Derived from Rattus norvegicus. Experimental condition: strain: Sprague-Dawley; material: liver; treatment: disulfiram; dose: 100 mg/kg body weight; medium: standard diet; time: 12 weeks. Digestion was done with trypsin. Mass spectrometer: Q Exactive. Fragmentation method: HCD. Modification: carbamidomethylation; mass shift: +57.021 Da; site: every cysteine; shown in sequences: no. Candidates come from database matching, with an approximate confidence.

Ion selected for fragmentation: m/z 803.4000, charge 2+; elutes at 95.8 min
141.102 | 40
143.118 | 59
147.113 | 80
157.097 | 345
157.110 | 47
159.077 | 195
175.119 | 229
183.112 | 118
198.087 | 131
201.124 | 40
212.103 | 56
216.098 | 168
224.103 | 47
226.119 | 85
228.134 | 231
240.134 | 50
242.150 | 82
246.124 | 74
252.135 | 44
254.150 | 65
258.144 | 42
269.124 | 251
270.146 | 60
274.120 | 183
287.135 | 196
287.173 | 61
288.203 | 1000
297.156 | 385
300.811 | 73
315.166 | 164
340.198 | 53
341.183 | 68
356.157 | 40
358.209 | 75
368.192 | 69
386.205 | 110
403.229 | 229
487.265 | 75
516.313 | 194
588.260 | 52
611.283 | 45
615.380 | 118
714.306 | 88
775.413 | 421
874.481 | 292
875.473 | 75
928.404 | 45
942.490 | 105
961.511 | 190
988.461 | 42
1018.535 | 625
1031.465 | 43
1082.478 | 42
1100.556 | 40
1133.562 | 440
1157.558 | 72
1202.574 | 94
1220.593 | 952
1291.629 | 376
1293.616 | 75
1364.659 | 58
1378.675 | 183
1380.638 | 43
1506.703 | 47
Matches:
#1 VGASASDGSVCVLDLR (prob. 99%)
Molecular formula: C65H112N20O25S
Mass error: +1.6 ppm
Explained intensity: 74%
Bond coverage: 14 of 15
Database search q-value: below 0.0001
Neutral mass: 1604.785 Da
Residues the ladder does not order: V1-G2
Fragment annotation: {"175.119": "y1", "288.203": "y2", "403.229": "y3", "516.313": "y4", "615.380": "y5", "775.413": "y6", "874.481": "y7", "961.511": "y8", "1018.535": "y9", "1133.562": "y10", "1220.593": "y11", "1291.629": "y12", "157.097": "b2", "228.134": "b3", "315.166": "b4", "386.205": "b5", "588.260": "b7", "157.110": "y1-H2O", "1202.574": "y11-H2O", "297.156": "b4-H2O", "368.192": "b5-H2O", "714.306": "b9-H2O", "287.173": "a4", "358.209": "a5", "159.077": "AS internal", "198.087": "GAS-H2O internal", "216.098": "GAS internal", "287.135": "GASA internal"}